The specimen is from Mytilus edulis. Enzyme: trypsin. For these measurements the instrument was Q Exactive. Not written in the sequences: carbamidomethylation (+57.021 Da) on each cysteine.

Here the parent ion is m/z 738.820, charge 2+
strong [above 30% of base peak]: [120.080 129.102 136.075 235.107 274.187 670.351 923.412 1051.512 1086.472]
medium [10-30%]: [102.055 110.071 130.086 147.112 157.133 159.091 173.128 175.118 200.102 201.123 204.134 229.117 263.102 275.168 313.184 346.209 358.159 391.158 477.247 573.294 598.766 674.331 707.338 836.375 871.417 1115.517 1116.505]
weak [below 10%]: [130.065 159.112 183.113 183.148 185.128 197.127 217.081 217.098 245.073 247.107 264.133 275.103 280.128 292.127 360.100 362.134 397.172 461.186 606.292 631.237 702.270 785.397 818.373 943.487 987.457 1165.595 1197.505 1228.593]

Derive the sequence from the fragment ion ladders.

The precursor ion (m/z 738.820, charge 2+) has a neutral mass of 1475.625 Da.

For the y series, read from the C-terminus and start from water plus a proton (19.018):
y1 147.112: +128.094 = K
y2 204.134: +57.022 = G
y3 275.168: +71.034 = A
y4 346.209: +71.041 = A
y5 477.247: +131.038 = M
y6 606.292: +129.045 = E
y7 707.338: +101.046 = T
y8 836.375: +129.037 = E
y9 923.412: +87.037 = S
y10 1086.472: +163.060 = Y
The whole peptide (MH+) lies 390.16 above the last y ion, matching residues left unassigned

Beginning at a proton (1.007), read the b ions from the N-terminus:
b2 263.102: +262.095 = a gap that may be D + F, or M + M (this step gives no order)
b3 391.158: +128.056 = Q

That gives [262.095 Da]QYSETEMAAGK; these steps do not settle the rest.

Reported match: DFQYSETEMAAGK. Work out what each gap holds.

DF weighs 262.095, for the gap of 262.095.
Its calculated mass is 1475.624 Da, and the precursor gives 1475.625.

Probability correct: 0.99
Ion assignments: 102.055 Imm-E; 120.080 Imm-F; 129.102 y1-H2O; 130.086 y1-NH3; 136.075 Imm-Y; 147.112 y1; 200.102 internal-AAG; 204.134 y2; 217.081 internal-SE; 235.107 a2; 263.102 b2; 264.133 internal-QY-CO; 275.168 y3; 292.127 internal-QY; 346.209 y4; 362.134 internal-TEM; 391.158 b3; 477.247 y5; 598.766 y11-H2O 2+; 606.292 y6; 707.338 y7; 818.373 y8-H2O; 836.375 y8; 923.412 y9; 1086.472 y10; 1197.505 y11-NH3